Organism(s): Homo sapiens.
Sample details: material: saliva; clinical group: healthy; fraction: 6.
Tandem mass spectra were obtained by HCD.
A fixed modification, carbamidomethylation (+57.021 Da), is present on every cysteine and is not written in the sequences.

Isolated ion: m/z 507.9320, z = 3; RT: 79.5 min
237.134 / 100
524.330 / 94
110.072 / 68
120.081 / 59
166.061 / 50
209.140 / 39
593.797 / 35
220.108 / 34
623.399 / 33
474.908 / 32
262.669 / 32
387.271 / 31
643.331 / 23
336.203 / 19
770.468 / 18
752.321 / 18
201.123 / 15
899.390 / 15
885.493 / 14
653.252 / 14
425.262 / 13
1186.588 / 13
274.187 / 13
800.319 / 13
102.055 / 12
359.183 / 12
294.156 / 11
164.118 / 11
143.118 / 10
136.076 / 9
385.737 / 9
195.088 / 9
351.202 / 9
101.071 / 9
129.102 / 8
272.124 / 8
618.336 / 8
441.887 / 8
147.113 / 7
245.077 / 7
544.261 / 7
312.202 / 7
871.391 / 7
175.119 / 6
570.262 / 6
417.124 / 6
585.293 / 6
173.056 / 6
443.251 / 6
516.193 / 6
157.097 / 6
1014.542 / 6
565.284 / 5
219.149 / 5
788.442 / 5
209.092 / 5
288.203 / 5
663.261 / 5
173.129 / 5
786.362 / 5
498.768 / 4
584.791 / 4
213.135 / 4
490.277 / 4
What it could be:
#1 VHVGDEDFVHLRV, probability 99%
Monoisotopic mass: 1520.7736 Da
Explained intensity: 72%
Protein: Cystatin-B (CSTB, P04080)
Residues: 57-69
Species: Homo sapiens
Order not fixed by the main ion series: R12-V13
Labelled peaks: 102.06 = imm. E, 110.07 = imm. H, 120.08 = imm. F, 129.10 = int(VG-CO), 157.10 = int(VG), 173.06 = int(GD), 209.14 = a2, 237.13 = b2, 245.08 = int(DE), 262.67 = y4^2+, 272.12 = int(VGD), 274.19 = y2, 294.16 = int(HVG), 312.20 = y5^2+, 336.20 = b3, 385.74 = y6^2+, 387.27 = y3, 417.12 = int(GDED), 443.25 = y7^2+, 474.91 = y12^3+, 498.77 = y8-H2O^2+, 524.33 = y4, 565.28 = y9^2+, 584.79 = y10-H2O^2+, 585.29 = y10-H2O^2+ 13C, 593.80 = y10^2+, 623.40 = y5, 643.33 = y11^2+, 752.32 = b7, 770.47 = y6, 871.39 = a8, 885.49 = y7, 899.39 = b8, 1014.54 = y8, 1186.59 = y10